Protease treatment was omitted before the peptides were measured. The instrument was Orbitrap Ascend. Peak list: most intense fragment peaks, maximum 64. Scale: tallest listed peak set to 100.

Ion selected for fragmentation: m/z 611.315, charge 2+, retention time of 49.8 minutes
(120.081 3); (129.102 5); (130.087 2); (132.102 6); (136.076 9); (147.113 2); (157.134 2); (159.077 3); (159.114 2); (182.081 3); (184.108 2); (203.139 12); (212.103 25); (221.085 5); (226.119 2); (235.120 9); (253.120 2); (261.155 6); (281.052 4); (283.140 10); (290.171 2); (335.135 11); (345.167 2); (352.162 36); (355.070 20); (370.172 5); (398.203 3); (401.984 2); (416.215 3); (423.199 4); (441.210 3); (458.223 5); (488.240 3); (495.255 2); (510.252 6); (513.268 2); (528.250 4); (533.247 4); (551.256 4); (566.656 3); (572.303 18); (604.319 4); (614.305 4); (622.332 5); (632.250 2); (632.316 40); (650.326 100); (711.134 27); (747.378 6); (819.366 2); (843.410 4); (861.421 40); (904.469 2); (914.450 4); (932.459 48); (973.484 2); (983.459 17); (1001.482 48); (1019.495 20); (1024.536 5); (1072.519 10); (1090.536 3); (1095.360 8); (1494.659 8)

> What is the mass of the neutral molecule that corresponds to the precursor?
Subtract 1.00728 from the m/z and multiply the result by 2: 1220.615 Da.

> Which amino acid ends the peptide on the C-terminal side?
L/I, that is, leucine or isoleucine.

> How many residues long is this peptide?
The peptide is 12 residues long.

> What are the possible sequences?
HPQTSVPNASAL
Match confidence: firm, 99%
Not ruled out: none

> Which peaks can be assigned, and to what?
650.33  b6
1001.48  b10-H2O
932.46  b9
632.32  b6-H2O
861.42  b8
212.10  internal PN
1019.50  b10
572.30  y6
203.14  y2
283.14  internal PNA
1072.52  b11-H2O
235.12  b2
747.38  b7
510.25  b10++
132.10  y1
458.22  y5-NH3
370.17  internal PNAS
622.33  a6
551.26  b5
843.41  b8-H2O
914.45  b9-H2O
533.25  b5-H2O
1090.54  b11
441.21  internal PNASA
159.08  internal AS
398.20  internal SVPN
416.22  internal QTSV
345.17  b3-H2O
226.12  internal PQ
513.27  internal PQTSV
290.17  y3
904.47  a9
184.11  internal PN-CO

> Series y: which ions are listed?
y1, y2, y3 and y6.

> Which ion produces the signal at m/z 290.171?
m/z 290.171 is assigned as y3, that is, the last 3 residues (SAL), charge 1+.